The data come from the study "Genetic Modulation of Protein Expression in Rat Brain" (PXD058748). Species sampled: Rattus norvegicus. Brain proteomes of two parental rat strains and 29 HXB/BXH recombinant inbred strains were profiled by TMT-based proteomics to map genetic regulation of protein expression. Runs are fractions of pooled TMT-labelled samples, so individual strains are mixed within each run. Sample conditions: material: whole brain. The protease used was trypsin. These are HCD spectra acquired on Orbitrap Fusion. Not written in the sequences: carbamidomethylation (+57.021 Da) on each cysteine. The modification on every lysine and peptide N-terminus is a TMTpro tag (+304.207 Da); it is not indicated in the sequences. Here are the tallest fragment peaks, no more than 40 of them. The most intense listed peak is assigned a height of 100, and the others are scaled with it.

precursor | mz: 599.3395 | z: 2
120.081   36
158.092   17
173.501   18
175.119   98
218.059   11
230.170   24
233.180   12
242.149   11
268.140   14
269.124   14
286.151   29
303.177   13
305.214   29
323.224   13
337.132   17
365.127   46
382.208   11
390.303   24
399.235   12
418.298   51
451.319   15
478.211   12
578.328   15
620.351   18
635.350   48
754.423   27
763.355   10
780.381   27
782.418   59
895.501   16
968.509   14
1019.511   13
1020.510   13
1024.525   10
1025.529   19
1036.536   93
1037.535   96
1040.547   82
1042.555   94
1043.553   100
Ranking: {"ICGFLQR": "99%"}
Elemental formula: C47[13C]7H89N13[15N]2O13S; Precursor error: -1.3 ppm; Protein: Glutamate decarboxylase 1 (Gad1, P18088); Protein's organism: Rattus norvegicus; Precursor neutral mass: 1196.664 Da; Residues whose order the peaks leave open: none
Identified fragments:
120.081   36 "imm(F)"
158.092   17 "y1-17"
173.501   18 "?"
175.119   98 "y1"
218.059   11 "?"
230.170   24 "?"
233.180   12 "?"
242.149   11 "?"
268.140   14 "?"
269.124   14 "?"
286.151   29 "y2-17"
303.177   13 "y2"
305.214   29 "intact tag"
323.224   13 "?"
337.132   17 "?"
365.127   46 "int CGF"
382.208   11 "?"
390.303   24 "a1"
399.235   12 "y3-17"
418.298   51 "b1"
451.319   15 "?"
478.211   12 "int CGFL"
578.328   15 "b2"
620.351   18 "y5"
635.350   48 "b3"
754.423   27 "a4"
763.355   10 "y6-17"
780.381   27 "y6"
782.418   59 "b4"
895.501   16 "b5"
968.509   14 "?"
1019.511   13 "?"
1020.510   13 "?"
1024.525   10 "?"
1025.529   19 "?"
1036.536   93 "?"
1037.535   96 "?"
1040.547   82 "?"
1042.555   94 "?"
1043.553   100 "?"